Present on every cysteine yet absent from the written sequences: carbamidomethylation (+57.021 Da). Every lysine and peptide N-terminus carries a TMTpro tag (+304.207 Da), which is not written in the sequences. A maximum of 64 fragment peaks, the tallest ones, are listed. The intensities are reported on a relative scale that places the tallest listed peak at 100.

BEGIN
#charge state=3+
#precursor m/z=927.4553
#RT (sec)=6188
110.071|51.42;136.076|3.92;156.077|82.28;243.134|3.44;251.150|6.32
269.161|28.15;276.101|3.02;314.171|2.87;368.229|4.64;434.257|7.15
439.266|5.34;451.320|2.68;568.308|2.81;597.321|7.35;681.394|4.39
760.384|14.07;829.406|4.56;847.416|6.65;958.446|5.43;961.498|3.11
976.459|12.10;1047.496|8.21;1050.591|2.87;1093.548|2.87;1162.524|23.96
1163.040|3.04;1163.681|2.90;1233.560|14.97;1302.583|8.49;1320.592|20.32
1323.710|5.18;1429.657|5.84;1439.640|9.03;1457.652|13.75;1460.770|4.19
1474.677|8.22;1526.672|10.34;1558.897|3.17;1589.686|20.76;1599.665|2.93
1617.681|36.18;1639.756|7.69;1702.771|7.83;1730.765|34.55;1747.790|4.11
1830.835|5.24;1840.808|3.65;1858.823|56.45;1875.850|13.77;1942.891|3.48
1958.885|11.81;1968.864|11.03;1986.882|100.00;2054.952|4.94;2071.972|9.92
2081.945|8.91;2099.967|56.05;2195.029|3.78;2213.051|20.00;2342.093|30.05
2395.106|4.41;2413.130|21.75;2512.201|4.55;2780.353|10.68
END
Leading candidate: EYYSEADASHCIQQILEAVLH
Chance of being right: 99%
Modified residues: only the fixed ones | Molecular formula: C116[13C]7H187N29[15N]2O40S | Monoisotopic mass: 2779.3448 Da | Precursor error: -0.3 ppm | Share of listed intensity explained: 93% | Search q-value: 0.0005 | Peptide ends: one end was not made by the enzyme | Order not fixed by the main ion series: none
Peak annotations: imm(H) 110.07; imm(Y) 136.08; y1 156.08; LE internal 243.13; y2-H2O 251.15; y2 269.16; LEA internal 314.17; y3 368.23; b1 434.26; y4 439.27; y5 568.31; b2 597.32; y6 681.39; b3 760.38; b4-H2O 829.41; b4 847.42; b5-H2O 958.45; b5 976.46; b6 1047.50; y9 1050.59; b7 1162.52; b17-NH3++ 1163.04; y10 1163.68; b8 1233.56; b9-H2O 1302.58; b9 1320.59; y11 1323.71; a10 1429.66; b10-H2O 1439.64; b10 1457.65; y12 1460.77; a11 1589.69; b11-H2O 1599.67; b11 1617.68; a12 1702.77; b12 1730.77; a13 1830.84; b13-H2O 1840.81; b13 1858.82; a14 1958.89; b14-H2O 1968.86; b14 1986.88; a15 2071.97; b15-H2O 2081.95; b15 2099.97; b16-H2O 2195.03; b16 2213.05; b17 2342.09; b18-H2O 2395.11; b18 2413.13; b19 2512.20; precursor 2780.35

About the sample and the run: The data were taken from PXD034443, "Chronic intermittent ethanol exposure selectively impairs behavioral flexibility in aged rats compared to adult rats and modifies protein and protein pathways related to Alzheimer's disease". The sample derives from Rattus norvegicus. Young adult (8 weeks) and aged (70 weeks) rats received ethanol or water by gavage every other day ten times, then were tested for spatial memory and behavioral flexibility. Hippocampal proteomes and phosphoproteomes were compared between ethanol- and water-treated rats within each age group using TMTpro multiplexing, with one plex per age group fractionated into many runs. Experimental condition: material: hippocampus; time: aged (70 weeks old at start); tmt mix: ethanol gavage and water gavage rats; fraction: 3. The proteins were cleaved with trypsin. Tandem mass spectra were obtained on Q Exactive HF.